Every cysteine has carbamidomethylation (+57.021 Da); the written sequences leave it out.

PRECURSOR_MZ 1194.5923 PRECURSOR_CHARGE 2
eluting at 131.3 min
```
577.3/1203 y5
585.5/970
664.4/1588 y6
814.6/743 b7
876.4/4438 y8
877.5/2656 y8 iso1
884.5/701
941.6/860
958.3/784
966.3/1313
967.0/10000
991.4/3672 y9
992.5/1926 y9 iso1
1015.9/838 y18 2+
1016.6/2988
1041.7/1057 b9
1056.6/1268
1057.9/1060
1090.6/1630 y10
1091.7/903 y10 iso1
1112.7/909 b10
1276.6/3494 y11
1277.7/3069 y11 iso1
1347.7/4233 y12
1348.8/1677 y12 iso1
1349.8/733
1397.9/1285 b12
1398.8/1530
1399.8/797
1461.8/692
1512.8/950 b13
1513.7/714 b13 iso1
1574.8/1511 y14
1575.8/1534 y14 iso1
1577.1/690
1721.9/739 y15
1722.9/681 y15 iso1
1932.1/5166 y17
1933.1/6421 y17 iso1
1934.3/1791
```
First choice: DEIVPLFNIAWVDPDSPEKGF (secure)
Molecular formula: C112H162N24O34
Monoisotopic mass: 2387.1685 Da
Error: +0.6 ppm
Share of listed intensity explained: 67%
Bond coverage: 11 of 20
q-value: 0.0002
Organism: Schizosaccharomyces pombe

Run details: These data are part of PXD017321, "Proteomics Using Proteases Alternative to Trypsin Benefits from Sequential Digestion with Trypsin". The biological material was derived from Schizosaccharomyces pombe OY26. Recorded for this sample: strain: oy26; material: whole cell lysate; extract: in-gel digest with AspN. Cleavage enzyme: Asp-N. Instrument: LTQ Orbitrap Elite, CID. Fragments were measured at unit resolution, so match them within 0.5 m/z.